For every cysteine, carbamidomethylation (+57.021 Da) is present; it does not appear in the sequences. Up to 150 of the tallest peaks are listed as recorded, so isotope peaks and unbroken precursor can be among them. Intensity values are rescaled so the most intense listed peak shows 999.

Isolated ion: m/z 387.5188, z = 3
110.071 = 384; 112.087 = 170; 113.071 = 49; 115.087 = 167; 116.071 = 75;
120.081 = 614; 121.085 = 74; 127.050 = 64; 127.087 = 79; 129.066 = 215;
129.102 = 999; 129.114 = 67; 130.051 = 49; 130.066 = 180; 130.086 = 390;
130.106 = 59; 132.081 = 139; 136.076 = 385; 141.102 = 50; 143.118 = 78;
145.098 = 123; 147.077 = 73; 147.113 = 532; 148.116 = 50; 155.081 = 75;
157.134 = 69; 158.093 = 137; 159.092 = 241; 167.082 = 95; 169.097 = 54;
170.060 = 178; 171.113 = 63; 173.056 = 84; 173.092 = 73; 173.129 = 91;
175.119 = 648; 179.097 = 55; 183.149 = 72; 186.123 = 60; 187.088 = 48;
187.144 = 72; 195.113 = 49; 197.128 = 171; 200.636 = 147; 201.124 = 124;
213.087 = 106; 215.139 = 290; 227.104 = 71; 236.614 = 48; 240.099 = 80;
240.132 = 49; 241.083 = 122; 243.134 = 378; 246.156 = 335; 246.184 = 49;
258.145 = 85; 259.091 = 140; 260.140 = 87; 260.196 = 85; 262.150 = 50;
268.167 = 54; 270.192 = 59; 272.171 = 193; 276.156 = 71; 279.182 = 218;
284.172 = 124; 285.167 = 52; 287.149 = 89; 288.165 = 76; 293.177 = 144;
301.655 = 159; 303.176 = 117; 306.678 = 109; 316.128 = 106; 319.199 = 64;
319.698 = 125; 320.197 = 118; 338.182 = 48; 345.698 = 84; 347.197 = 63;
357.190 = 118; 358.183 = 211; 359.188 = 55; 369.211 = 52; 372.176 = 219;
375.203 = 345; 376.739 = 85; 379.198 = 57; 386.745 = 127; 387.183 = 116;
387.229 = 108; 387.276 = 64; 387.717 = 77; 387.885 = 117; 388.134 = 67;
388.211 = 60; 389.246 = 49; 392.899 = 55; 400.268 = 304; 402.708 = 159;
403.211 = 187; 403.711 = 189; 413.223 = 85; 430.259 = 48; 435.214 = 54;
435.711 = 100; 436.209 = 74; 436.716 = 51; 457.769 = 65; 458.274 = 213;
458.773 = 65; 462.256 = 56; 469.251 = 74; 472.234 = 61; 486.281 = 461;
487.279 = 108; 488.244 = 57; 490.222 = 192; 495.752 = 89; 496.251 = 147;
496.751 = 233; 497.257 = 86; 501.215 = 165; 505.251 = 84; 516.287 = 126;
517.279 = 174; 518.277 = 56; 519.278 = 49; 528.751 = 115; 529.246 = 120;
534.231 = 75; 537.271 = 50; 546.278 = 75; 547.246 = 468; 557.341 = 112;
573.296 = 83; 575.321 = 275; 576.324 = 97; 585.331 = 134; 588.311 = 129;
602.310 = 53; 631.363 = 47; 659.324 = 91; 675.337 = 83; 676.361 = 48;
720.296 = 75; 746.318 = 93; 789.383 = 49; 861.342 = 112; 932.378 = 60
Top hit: IEEELGDEAR
Certainty: almost certain
Formula: C47H77N13O21
Mass error: -1.0 ppm
Intensity explained: 17%
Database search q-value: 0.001
Precursor neutral mass: 1159.535 Da
Assigned peaks: {"112.087": "imm(R-NH3)", "129.114": "imm(R)", "158.093": "y1-NH3", "175.119": "y1", "179.097": "y3-H2O++", "215.139": "a2", "236.614": "y4-H2O++", "243.134": "b2", "246.156": "y2", "357.190": "y3-H2O", "372.176": "b3", "388.134": "int(EEE)", "490.222": "y4", "501.215": "b4", "547.246": "y5"}

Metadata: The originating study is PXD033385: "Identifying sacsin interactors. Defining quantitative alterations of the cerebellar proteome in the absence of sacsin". The study covers Homo sapiens and Mus musculus. Recorded for this sample: strain: C57BL/6; material: cerebellum; genotype: wild type; extract: whole tissue lysate (8 M urea); method: Orbitrap Exploris 480. The proteins were cleaved with trypsin. Fragment ions were generated by HCD.